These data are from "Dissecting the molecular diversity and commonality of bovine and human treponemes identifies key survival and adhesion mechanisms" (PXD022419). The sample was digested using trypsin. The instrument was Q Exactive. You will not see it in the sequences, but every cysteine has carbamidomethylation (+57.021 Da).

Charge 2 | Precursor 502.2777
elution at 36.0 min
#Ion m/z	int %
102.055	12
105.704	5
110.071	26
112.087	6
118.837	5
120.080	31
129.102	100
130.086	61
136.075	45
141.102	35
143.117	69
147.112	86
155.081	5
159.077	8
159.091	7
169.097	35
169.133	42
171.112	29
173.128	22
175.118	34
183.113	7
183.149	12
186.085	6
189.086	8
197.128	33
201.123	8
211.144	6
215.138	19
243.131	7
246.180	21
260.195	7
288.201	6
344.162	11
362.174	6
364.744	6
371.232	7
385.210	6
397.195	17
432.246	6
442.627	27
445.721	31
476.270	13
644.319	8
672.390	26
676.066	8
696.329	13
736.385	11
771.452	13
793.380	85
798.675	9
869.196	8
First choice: APVM(+15.99)ITEVK
How sure: 99%
Modifications: oxidation on M4; Formula: C44H78N10O14S; Calculated monoisotopic mass: 1002.5420 Da; Share of listed intensity explained: 38%; Bond coverage: 5 of 8; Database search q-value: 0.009; Protein match: Uncharacterized protein (HMPREF9195_01376, A0AA87NRL0); Residues: 321-329
Explained peaks: 129.10 y1-18, 147.11 y1, 130.09 y1-17, 141.10 a2, 169.10 b2, 672.39 y6-64, 246.18 y2, 476.27 y4, 102.06 imm(E), 736.39 y6, 344.16 int. PVM(+15.99), 362.17 int. M(+15.99)IT